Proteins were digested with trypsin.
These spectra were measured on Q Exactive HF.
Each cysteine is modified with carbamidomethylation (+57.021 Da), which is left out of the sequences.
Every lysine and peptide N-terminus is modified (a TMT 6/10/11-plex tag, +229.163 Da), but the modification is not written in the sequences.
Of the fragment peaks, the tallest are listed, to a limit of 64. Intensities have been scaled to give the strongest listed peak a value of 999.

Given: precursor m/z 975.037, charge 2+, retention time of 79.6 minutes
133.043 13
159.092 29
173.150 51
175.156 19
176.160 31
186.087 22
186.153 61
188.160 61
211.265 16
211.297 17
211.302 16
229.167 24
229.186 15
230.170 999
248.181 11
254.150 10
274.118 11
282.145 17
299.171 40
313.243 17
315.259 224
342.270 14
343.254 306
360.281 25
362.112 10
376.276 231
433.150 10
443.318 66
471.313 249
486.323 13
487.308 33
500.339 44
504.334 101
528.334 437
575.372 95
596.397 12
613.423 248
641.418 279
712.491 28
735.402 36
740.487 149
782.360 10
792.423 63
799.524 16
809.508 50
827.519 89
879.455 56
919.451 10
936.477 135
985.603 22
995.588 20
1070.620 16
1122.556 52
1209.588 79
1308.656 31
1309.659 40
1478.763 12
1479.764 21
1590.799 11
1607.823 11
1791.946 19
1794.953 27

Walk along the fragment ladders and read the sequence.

Precursor record: m/z 975.037 | charge 2+ | neutral mass 1948.059 Da.

Starting from water plus a proton (19.018), the y series reads from the C-terminus:
y1 376.276: +357.258 = K(+229.16)
y2 504.334: +128.058 = Q
y3 575.372: +71.038 = A
y4 735.402: +160.030 = C(+57.02)
y5 792.423: +57.021 = G
y6 879.455: +87.032 = S
y7 936.477: +57.022 = G
y8 1122.556: +186.079 = W
y9 1209.588: +87.032 = S
y10 1308.656: +99.068 = V
y12 1478.763: +170.107 = a gap (could be A + V, or G + L/I, in either order)
MH+ - last y ion: 470.30 = a gap (could be L/I + Q, after taking off the terminal +229.16, in either order)

b ladder, starting at 1.007 for a proton, read from the N-terminus:
b1 343.254: +342.247 = L/I with the terminal +229.16
b2 471.313: +128.059 = Q
b3 528.334: +57.021 = G
b4 641.418: +113.084 = L/I
b5 740.487: +99.069 = V
b6 827.519: +87.032 = S
b8 1070.620: +243.101 = a gap (could be D + Q, or E + N, or G + W, in either order)

The match is the peptide LQGIVSWGSGCAQK. Its calculated mass is 1948.061 Da. Caveat: nothing in these steps tells L from I.

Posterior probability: 0.99
Ions assigned:
ion	m/z
immonium C(cam)	133.043
immonium W	159.092
int. QG	186.087
tag ion	230.170
int. SW	274.118
int. QGI	299.171
a1	315.259
b1	343.254
int. GSGC	362.112
y1	376.276
a2	443.318
b2	471.313
y2-H2O	486.323
y2-NH3	487.308
a3	500.339
y2	504.334
b3	528.334
y3	575.372
a4	613.423
b4	641.418
a5	712.491
y4	735.402
b5	740.487
y5	792.423
a6	799.524
b6-H2O	809.508
b6	827.519
y6	879.455
y7-NH3	919.451
y7	936.477
b7-H2O	995.588
b8	1070.620
y8	1122.556
y9	1209.588
y10	1308.656
y10 isotope	1309.659
y12	1478.763
y12 isotope	1479.764